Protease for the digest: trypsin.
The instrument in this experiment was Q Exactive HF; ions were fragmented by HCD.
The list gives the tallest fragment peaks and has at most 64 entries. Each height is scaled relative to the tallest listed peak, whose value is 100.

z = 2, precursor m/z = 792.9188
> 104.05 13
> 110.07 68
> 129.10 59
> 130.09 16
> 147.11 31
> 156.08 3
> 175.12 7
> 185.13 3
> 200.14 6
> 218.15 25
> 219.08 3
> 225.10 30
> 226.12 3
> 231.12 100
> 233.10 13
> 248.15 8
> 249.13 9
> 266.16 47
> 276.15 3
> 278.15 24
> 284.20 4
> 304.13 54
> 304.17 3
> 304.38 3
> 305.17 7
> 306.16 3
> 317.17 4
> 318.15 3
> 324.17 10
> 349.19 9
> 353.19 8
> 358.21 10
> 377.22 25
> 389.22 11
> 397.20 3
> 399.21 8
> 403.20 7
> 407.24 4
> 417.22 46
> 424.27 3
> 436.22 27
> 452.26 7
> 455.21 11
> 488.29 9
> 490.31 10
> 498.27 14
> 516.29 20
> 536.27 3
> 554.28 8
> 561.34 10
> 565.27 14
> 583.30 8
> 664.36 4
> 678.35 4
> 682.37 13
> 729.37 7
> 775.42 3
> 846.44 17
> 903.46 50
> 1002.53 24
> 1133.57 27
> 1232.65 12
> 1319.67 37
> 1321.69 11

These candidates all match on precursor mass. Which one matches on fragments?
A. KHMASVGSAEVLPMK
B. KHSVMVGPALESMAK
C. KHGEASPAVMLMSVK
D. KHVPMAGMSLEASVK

The answer is B.

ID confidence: 99%
Labelled peaks: 104.05 is Imm-M; 110.07 is Imm-H; 129.10 is y1-H2O; 130.09 is y1-NH3; 147.11 is y1; 185.13 is int(AL); 200.14 is y2-H2O; 218.15 is y2; 219.08 is int(SM); 225.10 is int(HS); 226.12 is int(GPA); 248.15 is b2-H2O; 249.13 is b2-NH3; 266.16 is b2; 306.16 is int(HSV-H2O); 318.15 is int(SVM); 324.17 is int(HSV); 349.19 is y3; 353.19 is b3; 417.22 is int(SVMV); 424.27 is a4; 436.22 is y4; 452.26 is b4; 565.27 is y5; 583.30 is b5; 664.36 is b6-H2O; 678.35 is y6; 682.37 is b6; 846.44 is y8; 903.46 is y9; 1002.53 is y10; 1133.57 is y11; 1232.65 is y12; 1319.67 is y13